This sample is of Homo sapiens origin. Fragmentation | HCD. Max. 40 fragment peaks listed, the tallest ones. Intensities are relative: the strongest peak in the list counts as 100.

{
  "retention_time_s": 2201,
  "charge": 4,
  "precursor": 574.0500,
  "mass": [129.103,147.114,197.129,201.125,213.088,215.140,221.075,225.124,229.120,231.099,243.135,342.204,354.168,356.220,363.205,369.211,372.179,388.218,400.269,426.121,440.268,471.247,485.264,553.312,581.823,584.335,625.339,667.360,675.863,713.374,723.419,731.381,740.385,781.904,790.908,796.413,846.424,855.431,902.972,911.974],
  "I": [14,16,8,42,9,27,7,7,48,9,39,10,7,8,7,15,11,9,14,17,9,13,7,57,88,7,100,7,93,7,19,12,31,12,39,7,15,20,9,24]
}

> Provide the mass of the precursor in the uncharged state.
By the relation M = (m/z − 1.00728) × 4, M is 2292.171 Da.

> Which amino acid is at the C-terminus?
Residue: arginine (R).

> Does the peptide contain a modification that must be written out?
No modification to report.

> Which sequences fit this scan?
* VELELETETSGPERPPEKPR: 99%

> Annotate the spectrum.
{"400.269": "y3 +KPR", "723.419": "y6 +PPE", "440.268": "y7²⁺ +R", "553.312": "y9²⁺ +PE", "369.211": "y9³⁺", "581.823": "y10²⁺ +G", "388.218": "y10³⁺", "625.339": "y11²⁺ +S", "675.863": "y12²⁺ +T", "740.385": "y13²⁺ +E", "790.908": "y14²⁺ +T", "855.431": "y15²⁺ +E", "911.974": "y16²⁺ +L", "229.120": "b2 +VE", "342.204": "b3 +L", "471.247": "b4 +E", "584.335": "b5 +L", "713.374": "b6 +E", "731.381": "y13-H2O²⁺", "781.904": "y14-H2O²⁺", "846.424": "y15-H2O²⁺", "902.972": "y16-H2O²⁺", "796.413": "b7-H2O", "201.125": "a2", "213.088": "int. ET-H2O", "215.140": "int. EL-CO", "225.124": "int. EL-H2O", "231.099": "int. ET", "243.135": "int. EL", "354.168": "int. ELE-H2O", "356.220": "int. LEL", "372.179": "int. ELE", "485.264": "int. ELEL"}